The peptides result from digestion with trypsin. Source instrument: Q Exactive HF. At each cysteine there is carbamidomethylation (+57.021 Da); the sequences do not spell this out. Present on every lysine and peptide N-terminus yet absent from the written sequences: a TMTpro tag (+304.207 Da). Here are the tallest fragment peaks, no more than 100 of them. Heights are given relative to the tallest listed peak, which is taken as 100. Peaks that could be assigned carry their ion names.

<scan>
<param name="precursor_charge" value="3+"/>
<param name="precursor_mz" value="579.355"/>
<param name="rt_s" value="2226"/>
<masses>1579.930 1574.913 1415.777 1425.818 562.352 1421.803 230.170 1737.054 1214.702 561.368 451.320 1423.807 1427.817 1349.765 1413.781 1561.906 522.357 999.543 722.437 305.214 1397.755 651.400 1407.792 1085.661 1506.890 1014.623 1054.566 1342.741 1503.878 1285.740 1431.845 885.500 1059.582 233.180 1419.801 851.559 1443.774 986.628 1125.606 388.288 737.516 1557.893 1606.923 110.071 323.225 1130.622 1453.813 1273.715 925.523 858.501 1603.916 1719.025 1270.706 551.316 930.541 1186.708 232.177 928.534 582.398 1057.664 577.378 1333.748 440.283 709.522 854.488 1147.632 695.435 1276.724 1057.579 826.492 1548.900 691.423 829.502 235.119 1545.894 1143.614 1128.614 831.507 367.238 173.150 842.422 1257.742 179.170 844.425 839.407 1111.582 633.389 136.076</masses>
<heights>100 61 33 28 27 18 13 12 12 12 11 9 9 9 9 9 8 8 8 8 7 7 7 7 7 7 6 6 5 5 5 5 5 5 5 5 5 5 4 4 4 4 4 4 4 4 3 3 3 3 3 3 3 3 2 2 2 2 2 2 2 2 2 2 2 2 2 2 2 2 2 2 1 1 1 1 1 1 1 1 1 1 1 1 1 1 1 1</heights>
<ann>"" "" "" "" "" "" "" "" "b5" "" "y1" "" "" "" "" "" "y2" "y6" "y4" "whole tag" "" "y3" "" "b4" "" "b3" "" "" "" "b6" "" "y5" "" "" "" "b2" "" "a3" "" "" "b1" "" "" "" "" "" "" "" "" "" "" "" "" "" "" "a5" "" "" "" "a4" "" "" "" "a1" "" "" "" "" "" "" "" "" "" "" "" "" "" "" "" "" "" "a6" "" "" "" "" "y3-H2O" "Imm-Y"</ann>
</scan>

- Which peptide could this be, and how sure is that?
  - KNYAEAK (very strong, 99%)